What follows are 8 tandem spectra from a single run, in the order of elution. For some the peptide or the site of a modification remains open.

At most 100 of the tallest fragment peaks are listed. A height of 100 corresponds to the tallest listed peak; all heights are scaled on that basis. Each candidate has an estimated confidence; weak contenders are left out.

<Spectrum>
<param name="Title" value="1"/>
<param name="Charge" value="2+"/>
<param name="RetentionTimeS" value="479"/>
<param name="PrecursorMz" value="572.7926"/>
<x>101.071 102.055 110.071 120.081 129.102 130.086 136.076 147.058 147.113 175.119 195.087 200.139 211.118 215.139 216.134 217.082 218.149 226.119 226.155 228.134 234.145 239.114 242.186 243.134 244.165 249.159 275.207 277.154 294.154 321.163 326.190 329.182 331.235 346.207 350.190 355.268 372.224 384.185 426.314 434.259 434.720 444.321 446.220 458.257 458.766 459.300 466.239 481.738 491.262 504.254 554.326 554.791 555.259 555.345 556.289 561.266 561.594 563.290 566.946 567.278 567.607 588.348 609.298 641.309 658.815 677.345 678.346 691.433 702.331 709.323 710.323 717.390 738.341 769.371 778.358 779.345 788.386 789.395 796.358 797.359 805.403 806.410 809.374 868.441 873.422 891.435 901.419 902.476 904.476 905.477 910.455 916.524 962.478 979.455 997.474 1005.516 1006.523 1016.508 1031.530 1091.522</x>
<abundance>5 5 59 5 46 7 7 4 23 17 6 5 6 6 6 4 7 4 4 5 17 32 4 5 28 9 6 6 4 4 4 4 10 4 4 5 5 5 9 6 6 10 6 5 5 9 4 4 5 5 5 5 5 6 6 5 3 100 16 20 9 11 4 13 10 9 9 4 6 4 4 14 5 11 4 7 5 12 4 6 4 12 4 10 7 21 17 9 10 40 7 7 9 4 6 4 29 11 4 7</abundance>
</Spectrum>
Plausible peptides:
1) HTVQGGESLSK as its M+2 isotope, strong, 90%
Matched intensity: 40%
Fragment assignments: y1 +K 147.113, y2 +S 234.145, y4 +SL 434.259, y7 +GGE 677.345, y8 +Q 805.403, y9 +V 904.476, y10 +T 1005.516, b2 +HT 239.114, b4 +VQ 466.239, b7 +GGE 709.323, b8 +S 796.358, y1-H2O 129.102, y1-NH3 130.086, y2-H2O 216.134, y8-NH3 788.386, b8-H2O 778.358, b9-H2O 891.435, b9-H2O++ 446.220, b10-NH3 979.455, a2 211.118, internal TVQ 329.182, imm Q 101.071, imm E 102.055, imm H 110.071, y7 isotope 678.346, b7 isotope 710.323, y8-NH3 isotope 789.395, b8 isotope 797.359, y8 isotope 806.410, y9 isotope 905.477, y10 isotope 1006.523

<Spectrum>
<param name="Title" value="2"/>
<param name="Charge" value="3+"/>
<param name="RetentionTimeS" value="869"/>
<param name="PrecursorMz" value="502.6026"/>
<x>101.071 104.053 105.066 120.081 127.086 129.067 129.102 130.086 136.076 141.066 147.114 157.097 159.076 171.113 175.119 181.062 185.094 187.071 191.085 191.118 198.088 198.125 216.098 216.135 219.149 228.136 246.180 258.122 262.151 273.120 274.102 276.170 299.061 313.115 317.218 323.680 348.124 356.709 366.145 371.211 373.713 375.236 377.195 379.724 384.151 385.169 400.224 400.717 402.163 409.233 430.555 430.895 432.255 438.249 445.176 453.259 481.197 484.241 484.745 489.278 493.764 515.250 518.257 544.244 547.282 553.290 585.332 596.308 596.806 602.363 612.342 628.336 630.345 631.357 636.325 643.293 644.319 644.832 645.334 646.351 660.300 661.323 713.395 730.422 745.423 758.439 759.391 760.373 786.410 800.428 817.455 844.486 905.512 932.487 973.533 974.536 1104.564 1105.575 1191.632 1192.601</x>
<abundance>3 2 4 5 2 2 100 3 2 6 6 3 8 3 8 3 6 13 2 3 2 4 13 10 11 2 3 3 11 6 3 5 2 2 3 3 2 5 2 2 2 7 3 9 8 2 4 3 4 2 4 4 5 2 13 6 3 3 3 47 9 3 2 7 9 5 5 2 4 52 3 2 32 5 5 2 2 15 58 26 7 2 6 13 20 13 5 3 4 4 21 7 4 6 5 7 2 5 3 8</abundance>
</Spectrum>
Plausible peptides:
1) SKPSMEVVVDREK as its M+2 isotope, very strong, 99%
Matched intensity: 39%
Fragment assignments: y1 +K 147.114, y3 +RE 432.255, y4 +D 547.282, y5 +V 646.351, y5++ 323.680, y6 +V 745.423, y7 +V 844.486, y8 +E 973.533, y9 +M 1104.564, y10++ +S 596.308, y11++ +P 644.832, b2 +SK 216.135, b3++ +P 157.097, b4 +S 400.224, b6 +ME 660.300, y1-H2O 129.102, y1-NH3 130.086, y5-H2O 628.336, y11-NH3++ 636.325, b2-H2O 198.125, imm M 104.053, y10++ isotope 596.806, y11++ isotope 645.334, y8 isotope 974.536, y9 isotope 1105.575

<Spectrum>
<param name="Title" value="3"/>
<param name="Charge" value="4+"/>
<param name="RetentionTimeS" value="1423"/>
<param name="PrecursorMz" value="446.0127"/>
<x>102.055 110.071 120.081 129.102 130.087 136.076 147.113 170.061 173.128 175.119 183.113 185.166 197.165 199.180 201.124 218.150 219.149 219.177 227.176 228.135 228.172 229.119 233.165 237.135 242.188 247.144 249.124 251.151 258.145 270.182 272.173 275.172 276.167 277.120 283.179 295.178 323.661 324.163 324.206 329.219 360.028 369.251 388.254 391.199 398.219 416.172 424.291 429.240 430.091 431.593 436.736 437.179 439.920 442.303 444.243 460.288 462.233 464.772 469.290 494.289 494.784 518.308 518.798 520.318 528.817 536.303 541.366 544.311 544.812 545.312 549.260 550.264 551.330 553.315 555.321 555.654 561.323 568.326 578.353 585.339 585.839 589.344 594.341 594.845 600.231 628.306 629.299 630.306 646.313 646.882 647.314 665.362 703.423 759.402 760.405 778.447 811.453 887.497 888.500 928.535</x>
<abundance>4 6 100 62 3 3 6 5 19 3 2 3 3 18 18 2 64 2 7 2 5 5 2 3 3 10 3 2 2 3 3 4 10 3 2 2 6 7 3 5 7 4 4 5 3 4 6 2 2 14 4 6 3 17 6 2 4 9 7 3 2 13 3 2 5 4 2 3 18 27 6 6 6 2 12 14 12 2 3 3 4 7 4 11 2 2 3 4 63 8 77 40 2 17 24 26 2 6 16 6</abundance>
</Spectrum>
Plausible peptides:
1) VEFLHVKPGKGPAFVR, strong, 90%
Precursor error: +3.9 ppm | Matched intensity: 24%
Fragment assignments: y1 +R 175.119, y5 589.344, y5++ 295.178, y9 928.535, y9++ 464.772, y10++ +K 528.817, y11++ +V 578.353, y12++ +H 646.882, y12+++ 431.593, y13++ +L 703.423, y13+++ 469.290, y14+++ +F 518.308, y15+++ +E 561.323, b2 +VE 229.119, b10++ 568.326, b15+++ 536.303, a2 201.124, precursor+++ 594.341, internal FLH 398.219, imm E 102.055, imm H 110.071, imm F 120.081

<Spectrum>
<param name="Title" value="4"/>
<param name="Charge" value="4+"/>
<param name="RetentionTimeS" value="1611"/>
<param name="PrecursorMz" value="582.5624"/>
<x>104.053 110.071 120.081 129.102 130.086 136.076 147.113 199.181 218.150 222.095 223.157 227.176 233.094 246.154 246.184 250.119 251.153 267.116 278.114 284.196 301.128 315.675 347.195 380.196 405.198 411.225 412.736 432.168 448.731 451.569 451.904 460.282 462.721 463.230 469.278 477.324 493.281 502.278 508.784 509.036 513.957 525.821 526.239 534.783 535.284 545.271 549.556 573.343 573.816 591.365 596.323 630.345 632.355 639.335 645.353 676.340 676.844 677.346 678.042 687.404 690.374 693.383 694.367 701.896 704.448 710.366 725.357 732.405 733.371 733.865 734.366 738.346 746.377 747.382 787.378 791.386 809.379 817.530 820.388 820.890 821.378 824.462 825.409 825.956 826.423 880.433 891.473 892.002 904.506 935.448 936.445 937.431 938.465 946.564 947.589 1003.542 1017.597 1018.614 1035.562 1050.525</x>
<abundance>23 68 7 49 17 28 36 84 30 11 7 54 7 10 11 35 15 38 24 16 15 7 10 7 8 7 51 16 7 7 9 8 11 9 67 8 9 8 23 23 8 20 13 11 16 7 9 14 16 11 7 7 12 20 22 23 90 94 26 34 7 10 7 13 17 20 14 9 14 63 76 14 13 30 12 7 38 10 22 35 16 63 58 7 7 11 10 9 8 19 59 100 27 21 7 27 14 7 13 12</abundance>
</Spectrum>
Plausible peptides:
1) MYHLLEHIGTKPNVFYHVK as its M+1 isotope, very strong, 99%
Matched intensity: 29%
Fragment assignments: y1 +K 147.113, y2 +V 246.184, y5 +FYH 693.383, y5++ 347.195, y8 +PNV 1003.542, y8++ 502.278, y11++ +GTK 645.353, y12++ +I 701.896, y13+++ +H 513.957, y15++ +LE 891.473, y16+++ +L 632.355, y17+++ +H 678.042, y17++++ 508.784, y18+++ +Y 732.405, b3 +MYH 432.168, b6 +LLE 787.378, b7++ +H 462.721, y1-H2O 129.102, y1-NH3 130.086, y5-NH3 676.340, y14-H2O++ 825.956, y14-NH3++ 826.423, a2 267.116, internal LEH 380.196, internal HLLE 493.281, imm M 104.053, imm H 110.071, imm F 120.081, imm Y 136.076, y17++++ isotope 509.036, y5-NH3 isotope 677.346

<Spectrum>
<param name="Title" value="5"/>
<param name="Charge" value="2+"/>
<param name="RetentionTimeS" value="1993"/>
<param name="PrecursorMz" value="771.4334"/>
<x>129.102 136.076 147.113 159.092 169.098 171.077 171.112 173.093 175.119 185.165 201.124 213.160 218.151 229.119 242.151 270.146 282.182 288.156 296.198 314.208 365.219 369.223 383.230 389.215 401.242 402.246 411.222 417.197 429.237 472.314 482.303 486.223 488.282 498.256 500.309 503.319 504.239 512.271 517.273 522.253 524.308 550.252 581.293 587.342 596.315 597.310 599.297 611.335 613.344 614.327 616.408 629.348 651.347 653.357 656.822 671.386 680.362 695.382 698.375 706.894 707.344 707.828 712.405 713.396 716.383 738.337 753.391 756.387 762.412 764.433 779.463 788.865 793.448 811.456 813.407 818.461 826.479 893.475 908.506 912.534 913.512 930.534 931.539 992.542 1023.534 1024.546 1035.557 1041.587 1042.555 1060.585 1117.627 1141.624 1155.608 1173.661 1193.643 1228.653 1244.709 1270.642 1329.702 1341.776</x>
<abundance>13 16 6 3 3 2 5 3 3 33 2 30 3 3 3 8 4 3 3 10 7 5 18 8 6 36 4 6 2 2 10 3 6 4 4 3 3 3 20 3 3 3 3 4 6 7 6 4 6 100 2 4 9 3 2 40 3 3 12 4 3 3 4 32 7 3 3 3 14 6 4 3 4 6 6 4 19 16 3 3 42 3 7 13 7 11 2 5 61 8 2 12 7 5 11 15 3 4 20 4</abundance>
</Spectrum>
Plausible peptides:
1) VITSVESIVPN[+0.9840]GLGR, very strong, 99%
Precursor error: +4.0 ppm | Matched intensity: 60%
Fragment assignments: y1 +R 175.119, y4 +GLG 402.246, y5 +N[+0.9840] 517.273, y6 +P 614.327, y7 +V 713.396, y8 +I 826.479, y9 +S 913.512, y10 +E 1042.555, y11 +V 1141.624, y12 +S 1228.653, y13 +T 1329.702, b2 +VI 213.160, b3 +T 314.208, b4 +S 401.242, b5 +V 500.309, b6 +E 629.348, b7 +S 716.383, y10-H2O 1024.546, b3-H2O 296.198, b4-H2O 383.230, b5-H2O 482.303, b6-H2O 611.335, b7-H2O 698.375, b8-H2O 811.456, a2 185.165, a5 472.314, internal GL 171.112, internal SI 201.124, internal VE 229.119, internal TSV-H2O 270.146, internal TSV 288.156, internal TSVE 417.197, internal VESI 429.237

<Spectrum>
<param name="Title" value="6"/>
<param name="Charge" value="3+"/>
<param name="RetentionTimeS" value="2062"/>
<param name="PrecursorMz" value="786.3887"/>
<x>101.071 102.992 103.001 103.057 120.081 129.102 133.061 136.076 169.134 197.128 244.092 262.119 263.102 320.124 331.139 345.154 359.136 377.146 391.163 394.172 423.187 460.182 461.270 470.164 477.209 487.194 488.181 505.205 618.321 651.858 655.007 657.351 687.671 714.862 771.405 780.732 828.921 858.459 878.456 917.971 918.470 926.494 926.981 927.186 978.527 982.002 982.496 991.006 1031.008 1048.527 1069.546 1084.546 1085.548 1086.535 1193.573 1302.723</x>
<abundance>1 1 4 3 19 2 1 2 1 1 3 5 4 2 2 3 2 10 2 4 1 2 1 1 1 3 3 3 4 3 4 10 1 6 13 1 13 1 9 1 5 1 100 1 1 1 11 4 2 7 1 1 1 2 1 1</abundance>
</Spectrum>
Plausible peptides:
1) GGFDQPVDLDNIVEINRENGR, strong, 90%
Precursor error: +1.5 ppm | Matched intensity: 82%
Fragment assignments: y7 858.459, y11++ 657.351, y12++ +D 714.862, y13++ +L 771.405, y14++ +D 828.921, y15++ +V 878.456, y16++ +P 926.981, y17++ +Q 991.006, y18++ +D 1048.527, b3 +GGF 262.119, b4 +D 377.146, b5 +Q 505.205, y9-NH3 1069.546, y16-H2O++ 917.971, y16-NH3++ 918.470, y17-H2O++ 982.002, y17-NH3++ 982.496, b4-H2O 359.136, b5-H2O 487.194, b5-NH3 488.181, a5 477.209, internal PV-CO 169.134, internal PV 197.128, internal DQ 244.092, internal FD 263.102, internal GFD 320.124, internal FDQ 391.163, imm Q 101.071, imm F 120.081

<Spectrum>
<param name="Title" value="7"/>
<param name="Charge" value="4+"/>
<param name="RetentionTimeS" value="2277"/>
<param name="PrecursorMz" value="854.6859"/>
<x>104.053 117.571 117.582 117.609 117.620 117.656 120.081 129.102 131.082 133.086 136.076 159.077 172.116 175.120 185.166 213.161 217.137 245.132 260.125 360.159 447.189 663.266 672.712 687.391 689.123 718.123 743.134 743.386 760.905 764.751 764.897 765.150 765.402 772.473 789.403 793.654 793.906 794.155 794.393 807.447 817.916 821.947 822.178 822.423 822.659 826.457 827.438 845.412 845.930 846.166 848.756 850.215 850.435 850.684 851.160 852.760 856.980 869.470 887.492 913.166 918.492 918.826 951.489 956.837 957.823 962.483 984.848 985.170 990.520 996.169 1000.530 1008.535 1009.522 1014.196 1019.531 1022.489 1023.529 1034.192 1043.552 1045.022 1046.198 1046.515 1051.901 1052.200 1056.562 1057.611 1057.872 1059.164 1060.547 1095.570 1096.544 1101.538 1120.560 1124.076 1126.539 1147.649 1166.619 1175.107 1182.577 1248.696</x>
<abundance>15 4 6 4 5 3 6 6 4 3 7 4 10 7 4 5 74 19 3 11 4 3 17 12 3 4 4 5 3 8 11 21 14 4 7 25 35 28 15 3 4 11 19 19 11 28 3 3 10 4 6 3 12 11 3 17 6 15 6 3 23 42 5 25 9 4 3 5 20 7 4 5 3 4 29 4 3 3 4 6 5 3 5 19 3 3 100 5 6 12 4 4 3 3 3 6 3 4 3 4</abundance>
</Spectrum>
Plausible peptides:
1) SATGLTTIDPGYKNTGSCESAITFLDGEKGILR, moderate, 70%
Fragment assignments: y1 +R 175.120, y7 772.473, y8 +D 887.492, y10 +FL 1147.649, y11 +T 1248.696, y24+++ 852.760, y27+++ +TID 962.483, y28+++ +T 996.169, b2 +SA 159.077, b3 +T 260.125, b16++ 789.403, b23-NH3++ 1126.539, a2 131.082, precursor-NH3++++ 850.435, imm F 120.081, imm Y 136.076, precursor-NH3++++ isotope 850.684

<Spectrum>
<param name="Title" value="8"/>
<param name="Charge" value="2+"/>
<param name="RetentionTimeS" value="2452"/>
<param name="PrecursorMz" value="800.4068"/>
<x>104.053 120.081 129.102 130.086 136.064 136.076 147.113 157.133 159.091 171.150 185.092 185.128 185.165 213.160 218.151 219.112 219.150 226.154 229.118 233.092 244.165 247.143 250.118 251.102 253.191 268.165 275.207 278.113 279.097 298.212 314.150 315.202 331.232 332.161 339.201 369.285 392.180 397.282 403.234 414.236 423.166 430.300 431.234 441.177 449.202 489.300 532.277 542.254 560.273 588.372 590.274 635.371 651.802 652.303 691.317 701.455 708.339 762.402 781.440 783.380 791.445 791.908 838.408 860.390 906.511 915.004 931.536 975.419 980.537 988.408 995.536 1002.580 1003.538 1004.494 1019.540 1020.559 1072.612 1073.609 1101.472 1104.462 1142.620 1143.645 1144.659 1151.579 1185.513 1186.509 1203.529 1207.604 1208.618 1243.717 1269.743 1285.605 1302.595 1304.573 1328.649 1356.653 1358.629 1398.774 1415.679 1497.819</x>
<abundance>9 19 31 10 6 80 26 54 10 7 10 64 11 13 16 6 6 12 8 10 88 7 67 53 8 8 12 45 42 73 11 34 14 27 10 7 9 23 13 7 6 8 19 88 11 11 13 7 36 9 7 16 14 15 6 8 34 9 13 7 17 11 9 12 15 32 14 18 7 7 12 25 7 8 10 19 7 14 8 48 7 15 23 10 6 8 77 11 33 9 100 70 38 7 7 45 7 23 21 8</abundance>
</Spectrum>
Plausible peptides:
1) DYLGMNNFDVVLAK as its M+1 isotope, strong, 85%
Matched intensity: 16%
Fragment assignments: y1 +K 147.113, y2 +A 218.151, y3 +L 331.232, y4 +V 430.300, y9 1019.540, y11 +GM 1207.604, b2 +DY 279.097, b3 +L 392.180, b4 +G 449.202, y1-H2O 129.102, y1-NH3 130.086, a2 251.102, imm M 104.053, imm F 120.081, imm Y 136.076

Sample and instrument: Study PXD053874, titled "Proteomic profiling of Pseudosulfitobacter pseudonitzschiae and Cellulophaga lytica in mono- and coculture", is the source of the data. Species listed for the study: Cellulophaga lytica and Pseudosulfitobacter pseudonitzschiae. The study examines how coculture on agar affects the proteomes of the marine bacteria Pseudosulfitobacter pseudonitzschiae SW and Cellulophaga lytica PlyA2, which interact through microbial hitchhiking. Monocultures of each strain and cocultures were grown on rich marine agar, with four biological replicate plates per condition, and analysed by label-free shotgun proteomics. Experimental condition: material: cells from agar colonies; medium: RMAR agar (1.2% agar). Cleavage enzyme: trypsin. MS/MS on Orbitrap Exploris 480, fragmentation by HCD.